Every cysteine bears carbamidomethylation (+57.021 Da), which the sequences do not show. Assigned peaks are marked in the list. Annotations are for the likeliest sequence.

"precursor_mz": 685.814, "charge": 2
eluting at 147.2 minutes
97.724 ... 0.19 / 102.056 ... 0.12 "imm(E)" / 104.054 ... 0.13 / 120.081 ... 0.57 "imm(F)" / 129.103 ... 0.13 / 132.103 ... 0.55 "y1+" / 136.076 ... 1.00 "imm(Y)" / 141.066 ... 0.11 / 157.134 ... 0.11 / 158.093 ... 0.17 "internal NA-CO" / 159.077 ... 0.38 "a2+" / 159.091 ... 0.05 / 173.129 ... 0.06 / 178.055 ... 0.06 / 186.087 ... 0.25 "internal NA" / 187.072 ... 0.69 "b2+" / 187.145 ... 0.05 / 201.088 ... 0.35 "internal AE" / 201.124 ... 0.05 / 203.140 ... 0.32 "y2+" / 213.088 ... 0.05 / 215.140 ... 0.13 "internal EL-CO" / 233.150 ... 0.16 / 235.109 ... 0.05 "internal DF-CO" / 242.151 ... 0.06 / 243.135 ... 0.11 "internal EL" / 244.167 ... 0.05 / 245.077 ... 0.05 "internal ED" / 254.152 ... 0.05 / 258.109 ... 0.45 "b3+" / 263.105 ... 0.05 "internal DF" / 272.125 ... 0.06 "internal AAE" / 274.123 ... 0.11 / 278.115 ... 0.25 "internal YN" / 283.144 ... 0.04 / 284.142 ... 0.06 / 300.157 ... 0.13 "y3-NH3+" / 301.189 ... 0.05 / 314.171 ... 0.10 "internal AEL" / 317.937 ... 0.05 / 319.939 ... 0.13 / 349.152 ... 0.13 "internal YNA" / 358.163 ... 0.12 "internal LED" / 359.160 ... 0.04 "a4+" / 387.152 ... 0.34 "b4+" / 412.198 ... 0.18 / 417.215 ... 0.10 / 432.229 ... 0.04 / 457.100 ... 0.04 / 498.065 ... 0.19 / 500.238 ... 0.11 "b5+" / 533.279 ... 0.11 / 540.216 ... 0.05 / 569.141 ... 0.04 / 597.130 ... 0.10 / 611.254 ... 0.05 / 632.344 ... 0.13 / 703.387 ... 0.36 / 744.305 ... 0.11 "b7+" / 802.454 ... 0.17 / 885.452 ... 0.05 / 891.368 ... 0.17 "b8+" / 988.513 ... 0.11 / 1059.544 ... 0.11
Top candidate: DAAELEDFYNAL
Conf.: 99%
Modified residues: none; Chemical formula: C61H87N13O23; Theoretical neutral mass: 1369.6038 Da; Bond coverage: 8 of 11; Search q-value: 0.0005; From protein: Uncharacterized protein (NEMVEDRAFT_v1g232380, A7RX37); Species: Nematostella vectensis; Specificity: one end was not made by the enzyme; Order not fixed by the main ion series: D1-A2, E6-D7, Y9-N10

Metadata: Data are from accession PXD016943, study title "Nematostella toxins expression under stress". Source species: Nematostella vectensis. Sample details: material: whole polyps (3 females pooled); strain: North Carolina population; treatment: control (20 °C, normal conditions). Enzyme: trypsin. Data were collected with HCD fragmentation on Q Exactive.